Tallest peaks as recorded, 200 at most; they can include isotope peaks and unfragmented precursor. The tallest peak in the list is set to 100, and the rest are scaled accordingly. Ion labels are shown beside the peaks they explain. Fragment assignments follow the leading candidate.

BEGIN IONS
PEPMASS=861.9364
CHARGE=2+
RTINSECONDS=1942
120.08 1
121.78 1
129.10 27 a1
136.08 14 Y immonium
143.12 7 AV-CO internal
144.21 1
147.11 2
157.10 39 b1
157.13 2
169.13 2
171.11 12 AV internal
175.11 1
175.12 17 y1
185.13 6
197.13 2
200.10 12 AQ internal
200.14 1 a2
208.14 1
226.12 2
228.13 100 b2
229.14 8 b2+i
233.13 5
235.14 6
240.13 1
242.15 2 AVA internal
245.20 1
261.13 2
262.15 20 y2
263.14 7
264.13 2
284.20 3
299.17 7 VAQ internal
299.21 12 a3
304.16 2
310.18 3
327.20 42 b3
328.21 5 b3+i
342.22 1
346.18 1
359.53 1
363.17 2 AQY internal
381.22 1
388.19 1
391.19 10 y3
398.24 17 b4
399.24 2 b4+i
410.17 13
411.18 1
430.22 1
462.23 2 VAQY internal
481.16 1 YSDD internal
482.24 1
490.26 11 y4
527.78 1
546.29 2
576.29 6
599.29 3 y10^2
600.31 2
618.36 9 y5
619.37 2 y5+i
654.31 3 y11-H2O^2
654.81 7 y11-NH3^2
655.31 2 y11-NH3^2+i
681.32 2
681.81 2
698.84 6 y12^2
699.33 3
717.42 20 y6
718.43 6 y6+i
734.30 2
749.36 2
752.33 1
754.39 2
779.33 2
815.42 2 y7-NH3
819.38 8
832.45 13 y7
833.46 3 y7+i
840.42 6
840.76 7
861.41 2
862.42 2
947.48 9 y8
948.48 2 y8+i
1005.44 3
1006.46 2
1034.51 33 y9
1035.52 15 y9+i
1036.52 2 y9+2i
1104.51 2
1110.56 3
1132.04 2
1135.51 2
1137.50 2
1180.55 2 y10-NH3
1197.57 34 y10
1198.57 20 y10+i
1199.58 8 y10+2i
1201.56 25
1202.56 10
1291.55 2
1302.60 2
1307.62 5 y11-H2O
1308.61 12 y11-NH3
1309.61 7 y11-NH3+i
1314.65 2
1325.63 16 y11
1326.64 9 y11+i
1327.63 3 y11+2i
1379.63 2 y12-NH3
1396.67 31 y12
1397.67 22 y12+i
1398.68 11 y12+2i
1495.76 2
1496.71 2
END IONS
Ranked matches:
1. [Carbamyl]-IAVAQYSDDVKVESR (99%)
Modifications: carbamylation on the N-terminus; Molecular formula: C73H119N21O27; Bonds covered: 14 of 14; Protein: Collagen alpha-3(VI) chain (COL6A3, P12111); Residues: 875-889

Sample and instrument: The sample material stems from Homo sapiens. Conditions of this sample: material: lung tissue; clinical group: adjacent non-tumor lung; method: label-free LC-MS/MS, Q Exactive, basic reversed-phase fractionation; fraction: bRPLC fraction 07. The proteins underwent trypsin digestion. Fragmentation was done with HCD.